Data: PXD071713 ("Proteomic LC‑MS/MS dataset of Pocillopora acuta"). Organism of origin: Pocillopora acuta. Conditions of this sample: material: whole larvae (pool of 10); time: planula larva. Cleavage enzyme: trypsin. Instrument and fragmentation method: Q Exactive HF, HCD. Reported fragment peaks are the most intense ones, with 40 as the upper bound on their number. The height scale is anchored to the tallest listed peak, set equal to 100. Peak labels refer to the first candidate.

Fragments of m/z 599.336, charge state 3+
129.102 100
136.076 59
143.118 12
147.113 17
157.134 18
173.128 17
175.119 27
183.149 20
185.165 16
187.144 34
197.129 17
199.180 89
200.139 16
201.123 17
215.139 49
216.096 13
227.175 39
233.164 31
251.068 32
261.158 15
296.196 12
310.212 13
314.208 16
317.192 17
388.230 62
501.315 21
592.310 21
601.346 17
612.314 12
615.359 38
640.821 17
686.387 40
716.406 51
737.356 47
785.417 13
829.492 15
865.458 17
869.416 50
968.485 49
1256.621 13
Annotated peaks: 136.076 = immonium Y; 199.180 = a2; 227.175 = b2; 296.196 = int TLV-H2O; 310.212 = b3-H2O; 314.208 = int TLV; 737.356 = y6; 785.417 = y13 2+; 865.458 = y7; 1256.621 = y10
Proposed sequence: LLTLVYDIKPELHQN
Conf.: 85%
Also possible: something else [15%]
Molecular formula: C83H134N20O24; Calculated monoisotopic mass: 1794.9880 Da; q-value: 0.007; Neutral mass: 1794.986 Da; Residues whose order the peaks leave open: T3-V5, Y6-I8, P10-N15